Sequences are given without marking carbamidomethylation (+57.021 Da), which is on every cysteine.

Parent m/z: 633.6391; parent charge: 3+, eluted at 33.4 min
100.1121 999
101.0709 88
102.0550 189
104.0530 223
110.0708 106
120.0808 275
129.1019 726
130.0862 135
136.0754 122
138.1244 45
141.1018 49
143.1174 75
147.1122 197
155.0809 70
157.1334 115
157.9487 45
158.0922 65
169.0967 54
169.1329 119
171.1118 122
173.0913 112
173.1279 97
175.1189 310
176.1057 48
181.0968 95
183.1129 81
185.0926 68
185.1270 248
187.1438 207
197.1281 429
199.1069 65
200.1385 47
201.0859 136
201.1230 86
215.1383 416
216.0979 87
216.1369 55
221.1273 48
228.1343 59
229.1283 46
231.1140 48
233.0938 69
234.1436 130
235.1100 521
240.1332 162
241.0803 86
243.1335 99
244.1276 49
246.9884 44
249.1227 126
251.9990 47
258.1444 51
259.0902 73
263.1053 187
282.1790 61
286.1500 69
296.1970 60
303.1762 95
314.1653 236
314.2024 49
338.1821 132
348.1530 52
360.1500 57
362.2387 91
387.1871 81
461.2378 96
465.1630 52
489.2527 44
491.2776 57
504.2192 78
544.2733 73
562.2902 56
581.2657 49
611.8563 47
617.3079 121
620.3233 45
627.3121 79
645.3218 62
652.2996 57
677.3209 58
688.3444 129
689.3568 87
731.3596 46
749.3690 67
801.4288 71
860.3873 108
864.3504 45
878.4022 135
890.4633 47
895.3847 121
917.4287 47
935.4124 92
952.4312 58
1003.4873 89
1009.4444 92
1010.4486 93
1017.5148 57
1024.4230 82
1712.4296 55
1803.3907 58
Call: VAE(+14.02)FTTNLMEEEEKSK [fairly high]
Monoisotopic mass: 1897.8979 Da; Intensity explained: 31%; Order taken from the database: V1-A2, T6-L8
Fragment annotation: 102.0550 is imm E, 104.0530 is imm M, 120.0808 is imm F, 129.1019 is y1-H2O, 130.0862 is y1-NH3, 143.1174 is a2, 147.1122 is y1, 171.1118 is b2, 216.1369 is y2-H2O, 234.1436 is y2, 314.1653 is b3, 362.2387 is y3, 387.1871 is int(EEK), 461.2378 is b4, 491.2776 is y4, 544.2733 is b5-H2O, 562.2902 is b5, 620.3233 is y5, 645.3218 is b6-H2O, 731.3596 is y6-H2O, 749.3690 is y6, 860.3873 is y7-H2O, 878.4022 is y7, 890.4633 is b8, 1003.4873 is b9-H2O, 1009.4444 is y8, 1010.4486 is y8+i

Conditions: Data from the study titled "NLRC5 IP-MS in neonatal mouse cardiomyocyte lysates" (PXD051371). Source organism: Mus musculus. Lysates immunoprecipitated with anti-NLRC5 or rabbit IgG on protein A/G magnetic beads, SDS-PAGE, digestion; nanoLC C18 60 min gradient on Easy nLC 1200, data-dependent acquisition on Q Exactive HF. Peptides were produced with trypsin as the protease. Spectra were recorded on Q Exactive HF using HCD fragmentation.